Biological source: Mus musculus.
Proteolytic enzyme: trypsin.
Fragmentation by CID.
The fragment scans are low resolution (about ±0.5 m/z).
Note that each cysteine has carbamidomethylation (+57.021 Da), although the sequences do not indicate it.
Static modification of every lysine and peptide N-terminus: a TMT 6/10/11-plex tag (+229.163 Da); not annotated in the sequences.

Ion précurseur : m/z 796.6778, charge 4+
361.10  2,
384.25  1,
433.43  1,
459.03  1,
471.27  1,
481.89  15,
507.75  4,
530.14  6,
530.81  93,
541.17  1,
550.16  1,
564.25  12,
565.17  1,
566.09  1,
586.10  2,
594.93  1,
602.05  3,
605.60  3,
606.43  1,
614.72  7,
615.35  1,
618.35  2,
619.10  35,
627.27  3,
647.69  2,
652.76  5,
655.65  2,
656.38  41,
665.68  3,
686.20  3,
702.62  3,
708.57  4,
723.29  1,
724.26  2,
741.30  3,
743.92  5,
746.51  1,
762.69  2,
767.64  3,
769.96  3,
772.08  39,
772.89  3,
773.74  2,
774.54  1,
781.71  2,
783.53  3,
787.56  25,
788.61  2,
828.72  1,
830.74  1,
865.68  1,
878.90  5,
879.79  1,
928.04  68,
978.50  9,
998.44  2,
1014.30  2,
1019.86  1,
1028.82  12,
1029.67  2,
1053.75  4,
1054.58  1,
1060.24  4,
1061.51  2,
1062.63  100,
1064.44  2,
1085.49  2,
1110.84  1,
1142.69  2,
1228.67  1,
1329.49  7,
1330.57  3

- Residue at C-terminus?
  Lysine (K).

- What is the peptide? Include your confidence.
  AAVGVTGNDITTPPNKEPPPS(+79.97)PEK
Match probability: 99%

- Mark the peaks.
  602.05	y3
1060.24	y7
530.81	y7++
928.04	y12++
619.10	y12+++
978.50	y13++
1028.82	y14++
627.27	b5
564.25	b10++
1329.49	b12
1062.63	b17++
781.71	y10-H3PO4++
878.90	y12-H3PO4++
656.38	b12-H2O++
481.89	y7-H3PO4++ or y6++
772.08	precursor-H3PO4++++
1330.57	b12 M+1